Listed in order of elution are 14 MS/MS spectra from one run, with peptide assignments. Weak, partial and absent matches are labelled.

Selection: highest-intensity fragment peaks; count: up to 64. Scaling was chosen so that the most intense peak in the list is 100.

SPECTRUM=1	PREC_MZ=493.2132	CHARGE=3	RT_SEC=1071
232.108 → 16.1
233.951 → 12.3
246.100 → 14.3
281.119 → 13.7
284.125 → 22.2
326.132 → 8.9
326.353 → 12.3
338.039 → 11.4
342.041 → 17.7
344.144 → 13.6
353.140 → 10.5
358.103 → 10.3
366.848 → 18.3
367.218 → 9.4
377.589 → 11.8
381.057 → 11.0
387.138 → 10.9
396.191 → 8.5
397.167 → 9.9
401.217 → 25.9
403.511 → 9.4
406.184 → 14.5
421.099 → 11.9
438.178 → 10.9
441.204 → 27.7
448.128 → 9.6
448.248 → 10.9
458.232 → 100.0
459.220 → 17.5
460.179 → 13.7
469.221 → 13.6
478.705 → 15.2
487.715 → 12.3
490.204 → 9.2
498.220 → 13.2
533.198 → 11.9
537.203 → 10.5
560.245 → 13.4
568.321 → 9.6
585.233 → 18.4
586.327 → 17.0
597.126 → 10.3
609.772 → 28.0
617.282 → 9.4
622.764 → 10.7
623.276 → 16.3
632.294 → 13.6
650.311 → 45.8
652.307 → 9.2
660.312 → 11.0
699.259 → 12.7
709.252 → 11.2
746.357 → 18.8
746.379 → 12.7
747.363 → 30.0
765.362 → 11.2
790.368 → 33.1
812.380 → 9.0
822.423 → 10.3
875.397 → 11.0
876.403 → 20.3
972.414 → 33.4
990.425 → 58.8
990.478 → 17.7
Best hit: C(cam)VDIDEC(cam)KGPER (0.90)
Elemental formula: C58H96N18O23S2
Fragment ions: 232.108 is a2 | 344.144 is internal DID | 401.217 is y3 | 441.204 is y4-NH3 | 458.232 is y4 | 533.198 is internal DEC(cam)K | 568.321 is y5-H2O | 585.233 is b5-H2O | 586.327 is y5 | 609.772 is y10 2+ | 746.357 is y6 | 875.397 is y7 | 972.414 is y8-H2O | 990.425 is y8

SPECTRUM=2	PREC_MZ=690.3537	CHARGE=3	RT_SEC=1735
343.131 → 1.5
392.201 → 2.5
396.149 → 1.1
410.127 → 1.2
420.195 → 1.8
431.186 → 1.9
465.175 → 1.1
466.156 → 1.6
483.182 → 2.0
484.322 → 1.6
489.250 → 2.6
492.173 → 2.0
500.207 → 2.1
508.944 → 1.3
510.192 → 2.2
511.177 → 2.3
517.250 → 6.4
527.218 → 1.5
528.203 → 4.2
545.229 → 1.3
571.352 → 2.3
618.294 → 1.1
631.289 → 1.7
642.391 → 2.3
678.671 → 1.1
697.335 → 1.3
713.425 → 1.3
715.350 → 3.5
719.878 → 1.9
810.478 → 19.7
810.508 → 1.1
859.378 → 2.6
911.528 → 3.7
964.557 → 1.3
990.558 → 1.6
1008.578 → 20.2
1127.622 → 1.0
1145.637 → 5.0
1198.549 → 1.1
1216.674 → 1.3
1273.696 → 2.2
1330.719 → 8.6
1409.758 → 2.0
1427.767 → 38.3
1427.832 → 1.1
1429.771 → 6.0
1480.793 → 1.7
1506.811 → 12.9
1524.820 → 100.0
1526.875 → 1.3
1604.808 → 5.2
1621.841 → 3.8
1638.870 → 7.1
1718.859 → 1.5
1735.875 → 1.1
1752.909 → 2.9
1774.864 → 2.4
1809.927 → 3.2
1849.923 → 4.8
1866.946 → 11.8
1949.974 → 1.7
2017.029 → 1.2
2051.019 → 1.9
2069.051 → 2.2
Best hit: TTGGNNPPGGAHPTPAASPVLR (0.99)
Elemental formula: C88H141N29O29
Fragment ions: 420.195 is internal PGGAH | 431.186 is b5 | 484.322 is y4 | 517.250 is internal PPGGAH | 527.218 is b6-H2O | 528.203 is b6-NH3 | 545.229 is b6 | 571.352 is y5 | 642.391 is y6 | 713.425 is y7 | 810.478 is y8 | 911.528 is y9 | 1008.578 is y10 | 1127.622 is y11-H2O | 1145.637 is y11 | 1216.674 is y12 | 1273.696 is y13 | 1330.719 is y14 | 1409.758 is y15-H2O | 1427.767 is y15 | 1506.811 is y16-H2O | 1524.820 is y16 | 1621.841 is y17-NH3 | 1638.870 is y17 | 1735.875 is y18-NH3 | 1752.909 is y18 | 1809.927 is y19 | 1849.923 is y20-NH3 | 1866.946 is y20 | 1949.974 is y21-H2O | 2069.051 is parent

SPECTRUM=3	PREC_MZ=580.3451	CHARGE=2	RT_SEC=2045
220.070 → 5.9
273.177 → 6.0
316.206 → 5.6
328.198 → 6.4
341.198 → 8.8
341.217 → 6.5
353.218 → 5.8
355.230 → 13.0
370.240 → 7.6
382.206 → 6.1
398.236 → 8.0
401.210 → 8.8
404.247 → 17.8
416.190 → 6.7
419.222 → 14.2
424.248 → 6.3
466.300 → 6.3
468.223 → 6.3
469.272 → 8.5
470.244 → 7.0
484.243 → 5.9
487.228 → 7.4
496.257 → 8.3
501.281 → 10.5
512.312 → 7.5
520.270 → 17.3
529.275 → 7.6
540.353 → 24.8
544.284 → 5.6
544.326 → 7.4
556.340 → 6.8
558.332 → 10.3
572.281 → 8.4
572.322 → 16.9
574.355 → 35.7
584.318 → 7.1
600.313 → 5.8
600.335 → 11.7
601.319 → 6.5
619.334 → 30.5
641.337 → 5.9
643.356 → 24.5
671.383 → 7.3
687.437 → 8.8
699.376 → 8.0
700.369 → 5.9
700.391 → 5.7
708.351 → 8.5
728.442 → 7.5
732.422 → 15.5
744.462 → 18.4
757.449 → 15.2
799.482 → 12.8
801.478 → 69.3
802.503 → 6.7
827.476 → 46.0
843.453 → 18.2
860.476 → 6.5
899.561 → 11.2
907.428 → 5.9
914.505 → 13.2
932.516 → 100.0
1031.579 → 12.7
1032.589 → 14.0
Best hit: KVMGGLGLAVSK (0.99)
Elemental formula: C51H94N14O14S
Fragment ions: 341.198 is b3-H2O | 341.217 is internal GLGL | 355.230 is internal LGLA | 404.247 is y4 | 556.340 is y6-H2O | 574.355 is y6 | 643.356 is b7 | 687.437 is y7 | 744.462 is y8 | 799.482 is a9 | 801.478 is y9 | 827.476 is b9 | 914.505 is y10-H2O | 932.516 is y10 | 1031.579 is y11 | 1032.589 is y11 13C

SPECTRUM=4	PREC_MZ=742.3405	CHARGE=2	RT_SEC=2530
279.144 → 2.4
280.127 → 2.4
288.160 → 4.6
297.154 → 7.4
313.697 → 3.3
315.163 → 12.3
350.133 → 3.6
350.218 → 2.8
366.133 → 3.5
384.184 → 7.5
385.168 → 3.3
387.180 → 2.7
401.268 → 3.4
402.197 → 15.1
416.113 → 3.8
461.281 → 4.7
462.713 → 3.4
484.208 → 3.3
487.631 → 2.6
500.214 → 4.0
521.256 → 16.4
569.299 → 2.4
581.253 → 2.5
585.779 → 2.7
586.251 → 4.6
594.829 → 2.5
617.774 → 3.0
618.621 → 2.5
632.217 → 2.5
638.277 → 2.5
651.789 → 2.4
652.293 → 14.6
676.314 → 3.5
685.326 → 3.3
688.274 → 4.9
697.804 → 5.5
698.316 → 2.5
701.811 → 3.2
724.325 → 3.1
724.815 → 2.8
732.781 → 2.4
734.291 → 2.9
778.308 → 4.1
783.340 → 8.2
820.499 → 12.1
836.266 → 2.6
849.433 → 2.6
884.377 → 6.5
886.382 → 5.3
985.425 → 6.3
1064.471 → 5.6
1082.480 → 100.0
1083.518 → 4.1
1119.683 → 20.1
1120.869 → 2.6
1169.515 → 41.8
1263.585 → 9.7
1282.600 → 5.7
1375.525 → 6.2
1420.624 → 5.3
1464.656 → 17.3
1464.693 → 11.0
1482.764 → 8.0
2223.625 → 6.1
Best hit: NSLSPTTMMSEGTK (0.99)
Elemental formula: C59H102N16O24S2
Fragment ions: 288.160 is y3-NH3 | 297.154 is b3-H2O | 315.163 is b3 | 384.184 is b4-H2O | 385.168 is b4-NH3 | 402.197 is b4 | 484.208 is y9-H2O 2+ | 521.256 is y5 | 652.293 is y6 | 676.314 is y13-H2O 2+ | 685.326 is y13 2+ | 783.340 is y7 | 884.377 is y8 | 985.425 is y9 | 1064.471 is y10-H2O | 1082.480 is y10 | 1169.515 is y11 | 1282.600 is y12

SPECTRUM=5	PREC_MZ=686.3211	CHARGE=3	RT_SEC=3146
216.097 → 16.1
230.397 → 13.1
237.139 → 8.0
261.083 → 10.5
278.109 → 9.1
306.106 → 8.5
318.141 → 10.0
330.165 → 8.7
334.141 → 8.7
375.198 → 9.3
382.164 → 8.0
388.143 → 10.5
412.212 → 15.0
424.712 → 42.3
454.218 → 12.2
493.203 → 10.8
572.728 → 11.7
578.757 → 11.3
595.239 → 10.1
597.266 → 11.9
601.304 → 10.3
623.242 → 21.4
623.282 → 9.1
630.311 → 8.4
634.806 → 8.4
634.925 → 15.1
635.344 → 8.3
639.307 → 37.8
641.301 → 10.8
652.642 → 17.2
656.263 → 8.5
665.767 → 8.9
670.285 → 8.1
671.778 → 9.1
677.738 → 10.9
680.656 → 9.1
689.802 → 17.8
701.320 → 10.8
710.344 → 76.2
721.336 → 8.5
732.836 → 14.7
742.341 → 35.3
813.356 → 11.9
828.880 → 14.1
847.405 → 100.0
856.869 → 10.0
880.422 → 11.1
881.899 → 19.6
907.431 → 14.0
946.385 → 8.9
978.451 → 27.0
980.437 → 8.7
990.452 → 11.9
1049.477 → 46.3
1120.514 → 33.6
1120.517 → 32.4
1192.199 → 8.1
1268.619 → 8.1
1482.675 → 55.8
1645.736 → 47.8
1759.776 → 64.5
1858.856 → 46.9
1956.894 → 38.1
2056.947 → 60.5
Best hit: TPVNYSQFAAMHATYAER (0.99)
Elemental formula: C91H133N25O28S
Fragment ions: 216.097 is internal SQ | 375.198 is y3 | 412.212 is b4 | 493.203 is internal NYSQ | 639.307 is y5 | 652.642 is y17 3+ | 689.802 is y12-NH3 2+ | 701.320 is b13-NH3 2+ | 710.344 is y6 | 732.836 is y13-H2O 2+ | 847.405 is y7 | 978.451 is y8 | 990.452 is b9-H2O | 1049.477 is y9 | 1120.517 is y10 | 1482.675 is y13 | 1645.736 is y14 | 1759.776 is y15 | 1858.856 is y16 | 2056.947 is parent

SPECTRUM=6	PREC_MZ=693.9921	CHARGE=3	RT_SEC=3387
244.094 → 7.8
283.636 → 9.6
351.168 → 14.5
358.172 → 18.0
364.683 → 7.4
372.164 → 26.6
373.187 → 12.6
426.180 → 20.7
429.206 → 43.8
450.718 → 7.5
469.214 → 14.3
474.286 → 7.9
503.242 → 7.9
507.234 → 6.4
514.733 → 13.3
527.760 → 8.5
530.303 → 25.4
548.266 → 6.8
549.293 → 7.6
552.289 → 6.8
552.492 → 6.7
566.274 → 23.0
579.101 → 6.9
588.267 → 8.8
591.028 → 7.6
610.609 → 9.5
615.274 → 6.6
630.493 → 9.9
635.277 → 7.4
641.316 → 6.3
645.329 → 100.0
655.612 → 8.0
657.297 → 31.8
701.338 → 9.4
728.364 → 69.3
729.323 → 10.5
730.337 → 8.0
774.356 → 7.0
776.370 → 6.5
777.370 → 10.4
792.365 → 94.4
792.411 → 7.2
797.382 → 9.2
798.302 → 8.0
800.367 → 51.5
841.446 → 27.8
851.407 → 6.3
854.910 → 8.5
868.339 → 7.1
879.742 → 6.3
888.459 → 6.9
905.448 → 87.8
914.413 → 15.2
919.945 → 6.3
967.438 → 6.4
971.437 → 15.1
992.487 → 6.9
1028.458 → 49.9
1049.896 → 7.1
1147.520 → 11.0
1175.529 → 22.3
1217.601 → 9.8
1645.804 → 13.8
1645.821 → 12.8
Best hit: AHYPPYAGGGGFLM(ox)DGNLAR (0.99)
Elemental formula: C93H134N26O27S
Fragment ions: 283.636 is b5 2+ | 372.164 is b3 | 429.206 is b8 2+ | 469.214 is b4 | 514.733 is b11 2+ | 530.303 is y5 | 548.266 is b5-H2O | 566.274 is b5 | 588.267 is b12 2+ | 645.329 is y6 | 701.338 is a6 | 728.364 is y7-CH4SO | 729.323 is b6 | 774.356 is y7-H2O | 792.365 is y7 | 797.382 is y16-H2O 2+ | 800.367 is b7 | 841.446 is y8-CH4SO | 854.910 is y17 2+ | 905.448 is y8 | 914.413 is b9 | 971.437 is b10 | 1028.458 is b11 | 1175.529 is b12

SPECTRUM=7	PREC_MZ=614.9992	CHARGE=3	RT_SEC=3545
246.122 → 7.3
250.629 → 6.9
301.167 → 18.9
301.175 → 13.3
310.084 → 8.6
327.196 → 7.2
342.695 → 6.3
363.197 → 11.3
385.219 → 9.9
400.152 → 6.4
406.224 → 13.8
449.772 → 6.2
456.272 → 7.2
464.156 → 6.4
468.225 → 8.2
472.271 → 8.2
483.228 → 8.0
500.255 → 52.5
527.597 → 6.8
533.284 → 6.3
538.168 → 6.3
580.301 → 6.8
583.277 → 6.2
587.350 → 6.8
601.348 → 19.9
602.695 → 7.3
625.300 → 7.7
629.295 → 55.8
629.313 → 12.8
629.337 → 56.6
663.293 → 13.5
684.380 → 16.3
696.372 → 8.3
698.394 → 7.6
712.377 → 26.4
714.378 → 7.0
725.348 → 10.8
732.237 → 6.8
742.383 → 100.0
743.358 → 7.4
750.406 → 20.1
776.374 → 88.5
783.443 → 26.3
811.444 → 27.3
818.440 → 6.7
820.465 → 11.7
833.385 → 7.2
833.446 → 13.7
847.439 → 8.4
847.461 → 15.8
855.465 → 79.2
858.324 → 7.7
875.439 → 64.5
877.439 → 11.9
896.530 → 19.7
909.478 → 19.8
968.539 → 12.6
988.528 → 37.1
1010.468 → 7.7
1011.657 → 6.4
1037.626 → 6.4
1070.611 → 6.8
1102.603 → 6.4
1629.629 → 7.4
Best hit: LDRPFM(ox)VLILEHSTR (0.99)
Elemental formula: C82H135N23O23S
Fragment ions: 250.629 is y4 2+ | 363.197 is y3 | 385.219 is b3 | 483.228 is y4-NH3 | 500.255 is y4 | 629.295 is y5 | 629.337 is b5 | 712.377 is b6-CH4SO | 725.348 is y6-NH3 | 742.383 is y6 | 776.374 is b6 | 811.444 is b7-CH4SO | 847.439 is a7 | 855.465 is y7 | 875.439 is b7 | 968.539 is y8 | 988.528 is b8

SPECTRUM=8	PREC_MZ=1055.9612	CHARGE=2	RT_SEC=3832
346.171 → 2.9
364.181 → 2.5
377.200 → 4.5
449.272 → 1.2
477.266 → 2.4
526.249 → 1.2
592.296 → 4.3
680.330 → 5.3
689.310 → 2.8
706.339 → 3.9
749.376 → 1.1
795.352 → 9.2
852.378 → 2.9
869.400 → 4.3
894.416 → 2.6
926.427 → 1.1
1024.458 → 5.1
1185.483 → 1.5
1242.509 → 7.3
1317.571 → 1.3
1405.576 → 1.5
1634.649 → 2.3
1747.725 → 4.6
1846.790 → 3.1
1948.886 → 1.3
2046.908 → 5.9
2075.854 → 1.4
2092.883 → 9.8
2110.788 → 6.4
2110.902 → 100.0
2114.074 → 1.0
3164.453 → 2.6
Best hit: YTVIDNYGC(cam)MVDGM(ox)VTEK (0.99)
Elemental formula: C89H139N21O32S3
Fragment ions: 346.171 is b3-H2O | 364.181 is b3 | 377.200 is y3 | 449.272 is a4 | 477.266 is b4 | 592.296 is b5 | 680.330 is y6 | 689.310 is b6-NH3 | 706.339 is b6 | 795.352 is y7 | 852.378 is b7-NH3 | 869.400 is b7 | 894.416 is y8 | 926.427 is b8 | 1185.483 is y10 | 1242.509 is y11 | 1405.576 is y12 | 1634.649 is y14 | 1747.725 is y15 | 1846.790 is y16 | 2110.902 is parent

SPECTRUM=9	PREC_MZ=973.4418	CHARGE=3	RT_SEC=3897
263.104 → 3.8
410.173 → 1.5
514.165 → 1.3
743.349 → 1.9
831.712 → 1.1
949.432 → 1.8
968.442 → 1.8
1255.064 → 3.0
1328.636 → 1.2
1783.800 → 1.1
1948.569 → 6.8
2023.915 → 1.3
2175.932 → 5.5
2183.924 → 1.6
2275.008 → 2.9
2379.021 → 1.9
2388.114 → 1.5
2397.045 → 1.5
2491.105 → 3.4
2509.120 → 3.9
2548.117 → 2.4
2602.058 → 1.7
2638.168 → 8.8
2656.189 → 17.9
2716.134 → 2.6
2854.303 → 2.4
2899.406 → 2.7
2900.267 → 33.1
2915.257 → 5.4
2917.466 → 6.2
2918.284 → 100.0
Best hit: QGANC(cam)LVYDNENHHTTFSGHLLFPM(ox) (0.90)
Elemental formula: C127H184N36O40S2
Fragment ions: 263.104 is y2 | 410.173 is y3 | 514.165 is b5-NH3 | 743.349 is b7 | 949.432 is y16 2+ | 1255.064 is b22 2+ | 1783.800 is y15 | 2175.932 is y18 | 2275.008 is y19 | 2379.021 is b21-NH3 | 2388.114 is y20 | 2491.105 is b22-H2O | 2509.120 is b22 | 2548.117 is y21 | 2638.168 is b23-H2O | 2656.189 is b23 | 2918.284 is parent

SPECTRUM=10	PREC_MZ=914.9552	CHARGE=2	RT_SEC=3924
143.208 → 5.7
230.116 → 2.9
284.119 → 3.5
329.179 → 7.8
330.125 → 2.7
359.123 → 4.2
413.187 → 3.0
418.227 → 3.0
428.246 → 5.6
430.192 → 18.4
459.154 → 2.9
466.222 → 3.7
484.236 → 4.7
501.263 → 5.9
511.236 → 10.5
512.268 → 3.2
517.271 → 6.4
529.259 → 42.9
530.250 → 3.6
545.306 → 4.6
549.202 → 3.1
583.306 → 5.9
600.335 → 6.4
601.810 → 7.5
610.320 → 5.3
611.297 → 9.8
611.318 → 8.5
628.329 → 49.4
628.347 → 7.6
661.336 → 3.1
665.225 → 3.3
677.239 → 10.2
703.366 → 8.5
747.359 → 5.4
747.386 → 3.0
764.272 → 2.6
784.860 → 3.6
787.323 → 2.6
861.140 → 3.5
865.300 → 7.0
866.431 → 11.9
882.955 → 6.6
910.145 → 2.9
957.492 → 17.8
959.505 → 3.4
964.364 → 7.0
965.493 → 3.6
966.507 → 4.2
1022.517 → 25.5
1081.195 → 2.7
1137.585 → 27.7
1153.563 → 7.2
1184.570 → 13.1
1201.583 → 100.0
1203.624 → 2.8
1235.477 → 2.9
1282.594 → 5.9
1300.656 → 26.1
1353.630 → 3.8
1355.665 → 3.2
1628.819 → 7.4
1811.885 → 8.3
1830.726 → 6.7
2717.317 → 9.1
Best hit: AETQVVPM(ox)PLSDIDAAR (0.90)
Elemental formula: C77H129N21O28S
Fragment ions: 284.119 is b3-H2O | 329.179 is internal TQV | 428.246 is internal TQVV | 430.192 is b4 | 501.263 is a5 | 529.259 is b5 | 545.306 is y5 | 600.335 is a6 | 610.320 is b6-H2O | 611.297 is b6-NH3 | 628.329 is b6 | 747.359 is y7 | 882.955 is parent-CH4SO 2+ | 957.492 is y9 | 1137.585 is y11-CH4SO | 1184.570 is y11-NH3 | 1201.583 is y11 | 1300.656 is y12 | 1628.819 is y15

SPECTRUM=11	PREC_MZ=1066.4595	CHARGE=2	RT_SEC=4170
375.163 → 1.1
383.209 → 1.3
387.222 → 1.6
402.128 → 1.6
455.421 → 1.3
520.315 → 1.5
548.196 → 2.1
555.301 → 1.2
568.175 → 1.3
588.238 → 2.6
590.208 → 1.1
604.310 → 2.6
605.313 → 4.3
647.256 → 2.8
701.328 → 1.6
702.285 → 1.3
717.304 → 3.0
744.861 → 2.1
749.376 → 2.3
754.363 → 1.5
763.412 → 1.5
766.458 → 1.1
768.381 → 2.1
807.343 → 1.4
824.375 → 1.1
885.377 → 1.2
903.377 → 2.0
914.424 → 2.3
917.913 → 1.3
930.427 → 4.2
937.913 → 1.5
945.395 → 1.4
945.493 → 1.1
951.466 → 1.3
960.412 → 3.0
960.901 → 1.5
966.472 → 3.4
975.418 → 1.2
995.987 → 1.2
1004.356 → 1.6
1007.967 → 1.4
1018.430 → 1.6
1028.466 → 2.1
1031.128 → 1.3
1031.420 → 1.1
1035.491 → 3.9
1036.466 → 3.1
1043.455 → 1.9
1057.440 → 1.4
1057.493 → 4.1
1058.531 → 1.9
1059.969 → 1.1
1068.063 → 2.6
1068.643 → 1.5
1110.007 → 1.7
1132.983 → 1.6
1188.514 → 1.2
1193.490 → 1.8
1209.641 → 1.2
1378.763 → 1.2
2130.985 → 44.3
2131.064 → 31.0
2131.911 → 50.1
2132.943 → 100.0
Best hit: VNC(cam)VDIDEC(cam)LM(ox)YPSLC(cam)K (0.90)
Elemental formula: C88H142N22O31S4
Fragment ions: 588.238 is b5 | 604.310 is y5 | 701.328 is b6 | 945.395 is b8 | 1057.440 is parent-H2O 2+ | 2131.911 is parent

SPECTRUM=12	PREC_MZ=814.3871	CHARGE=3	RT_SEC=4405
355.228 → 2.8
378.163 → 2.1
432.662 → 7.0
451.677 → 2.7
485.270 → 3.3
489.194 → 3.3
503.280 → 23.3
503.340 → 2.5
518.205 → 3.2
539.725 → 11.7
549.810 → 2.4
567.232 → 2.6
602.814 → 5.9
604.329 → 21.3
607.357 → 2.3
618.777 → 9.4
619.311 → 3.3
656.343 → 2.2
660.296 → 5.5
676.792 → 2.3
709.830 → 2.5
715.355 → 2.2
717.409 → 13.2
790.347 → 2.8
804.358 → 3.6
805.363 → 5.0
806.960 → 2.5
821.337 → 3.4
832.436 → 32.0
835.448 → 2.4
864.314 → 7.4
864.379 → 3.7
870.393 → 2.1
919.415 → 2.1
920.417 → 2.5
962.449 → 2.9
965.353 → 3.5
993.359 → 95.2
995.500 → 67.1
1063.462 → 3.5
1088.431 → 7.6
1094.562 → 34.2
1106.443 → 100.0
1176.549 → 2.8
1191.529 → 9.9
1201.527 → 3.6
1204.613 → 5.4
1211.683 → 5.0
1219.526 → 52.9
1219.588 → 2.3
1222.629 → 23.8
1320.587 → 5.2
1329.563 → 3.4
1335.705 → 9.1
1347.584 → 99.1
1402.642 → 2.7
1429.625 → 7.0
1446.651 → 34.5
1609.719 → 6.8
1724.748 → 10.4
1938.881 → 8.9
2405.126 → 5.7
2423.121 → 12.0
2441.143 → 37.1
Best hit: HDHQC(cam)WEILQVYDLTPTTGK (0.99)
Elemental formula: C108H161N29O34S
Fragment ions: 378.163 is internal VYD | 432.662 is b6 2+ | 485.270 is y5-H2O | 503.280 is y5 | 518.205 is b4 | 602.814 is y11-H2O 2+ | 604.329 is y6 | 717.409 is y7 | 805.363 is b12 2+ | 832.436 is y8 | 864.314 is b6 | 919.415 is b14 2+ | 993.359 is b7 | 995.500 is y9 | 1088.431 is b8-H2O | 1094.562 is y10 | 1106.443 is b8 | 1191.529 is a9 | 1201.527 is b9-H2O | 1204.613 is y11-H2O | 1219.526 is b9 | 1222.629 is y11 | 1329.563 is b10-H2O | 1335.705 is y12 | 1347.584 is b10 | 1429.625 is b11-NH3 | 1446.651 is b11 | 1609.719 is b12 | 1724.748 is b13 | 1938.881 is b15 | 2441.143 is parent

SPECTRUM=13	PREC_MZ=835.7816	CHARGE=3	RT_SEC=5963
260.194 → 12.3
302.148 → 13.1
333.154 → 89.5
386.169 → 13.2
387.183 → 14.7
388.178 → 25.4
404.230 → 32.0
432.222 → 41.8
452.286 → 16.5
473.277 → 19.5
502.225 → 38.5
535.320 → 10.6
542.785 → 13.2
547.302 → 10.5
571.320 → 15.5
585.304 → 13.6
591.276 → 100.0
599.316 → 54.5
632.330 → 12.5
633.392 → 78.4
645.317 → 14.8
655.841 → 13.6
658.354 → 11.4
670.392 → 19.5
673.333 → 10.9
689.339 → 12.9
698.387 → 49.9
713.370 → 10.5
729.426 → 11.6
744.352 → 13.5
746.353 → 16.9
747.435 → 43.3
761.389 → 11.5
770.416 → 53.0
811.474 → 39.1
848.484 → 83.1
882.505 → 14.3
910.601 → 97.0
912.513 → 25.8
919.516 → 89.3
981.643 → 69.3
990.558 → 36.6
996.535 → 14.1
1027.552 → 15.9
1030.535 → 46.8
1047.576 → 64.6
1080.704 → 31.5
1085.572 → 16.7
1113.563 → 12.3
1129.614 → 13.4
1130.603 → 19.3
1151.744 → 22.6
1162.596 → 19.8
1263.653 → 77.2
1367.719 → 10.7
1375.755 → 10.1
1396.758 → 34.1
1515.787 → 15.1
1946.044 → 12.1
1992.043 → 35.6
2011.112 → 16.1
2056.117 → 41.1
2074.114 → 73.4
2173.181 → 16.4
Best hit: AFNVPQILM(ox)VITDGAATNPYILK (0.99)
Elemental formula: C115H185N27O33S
Fragment ions: 260.194 is y2 | 333.154 is b3 | 387.183 is internal ITDG | 404.230 is a4 | 432.222 is b4 | 452.286 is internal PQIL | 473.277 is internal ILM(ox)V | 599.316 is internal PQILM(ox) | 632.330 is y12 2+ | 633.392 is y5 | 698.387 is internal PQILM(ox)V | 747.435 is y6 | 770.416 is b7 | 848.484 is y7 | 919.516 is y8 | 990.558 is y9 | 1030.535 is b9 | 1047.576 is y10 | 1162.596 is y11 | 1263.653 is y12 | 1515.787 is b14 | 2056.117 is y19-H2O | 2074.114 is y19 | 2173.181 is y20

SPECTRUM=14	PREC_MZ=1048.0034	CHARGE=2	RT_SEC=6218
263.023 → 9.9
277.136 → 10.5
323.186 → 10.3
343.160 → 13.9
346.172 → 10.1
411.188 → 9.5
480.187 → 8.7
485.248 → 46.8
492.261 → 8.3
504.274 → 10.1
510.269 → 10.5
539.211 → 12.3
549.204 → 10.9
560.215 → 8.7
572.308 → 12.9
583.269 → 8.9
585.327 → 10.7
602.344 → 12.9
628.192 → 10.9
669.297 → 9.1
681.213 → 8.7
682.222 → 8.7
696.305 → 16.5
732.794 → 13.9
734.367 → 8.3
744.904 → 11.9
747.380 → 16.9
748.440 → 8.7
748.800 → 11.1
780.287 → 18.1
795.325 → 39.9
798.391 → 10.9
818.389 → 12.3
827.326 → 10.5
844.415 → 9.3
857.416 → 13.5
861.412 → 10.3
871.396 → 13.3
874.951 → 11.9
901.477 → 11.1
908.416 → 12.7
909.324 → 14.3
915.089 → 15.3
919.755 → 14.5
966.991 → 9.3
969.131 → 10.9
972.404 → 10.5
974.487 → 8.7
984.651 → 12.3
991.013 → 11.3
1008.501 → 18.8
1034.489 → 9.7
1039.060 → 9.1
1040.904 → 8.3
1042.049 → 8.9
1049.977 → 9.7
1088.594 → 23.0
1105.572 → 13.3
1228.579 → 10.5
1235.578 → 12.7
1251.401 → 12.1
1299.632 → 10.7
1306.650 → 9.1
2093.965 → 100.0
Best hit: DLDSEMAM(ox)VLINYVYFR (0.55); alternatively DLDSEM(ox)AMVLINYVYFR (0.30)
Localization is not certain.
Fragment ions for the leading candidate: 485.248 is y3 | 560.215 is b5 | 585.327 is y9-NH3 2+ | 747.380 is y5 | 861.412 is y6 | 909.324 is b8 | 974.487 is y7

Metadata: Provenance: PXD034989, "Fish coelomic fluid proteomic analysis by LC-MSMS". The proteins were cleaved with trypsin. These spectra were measured on timsTOF Pro.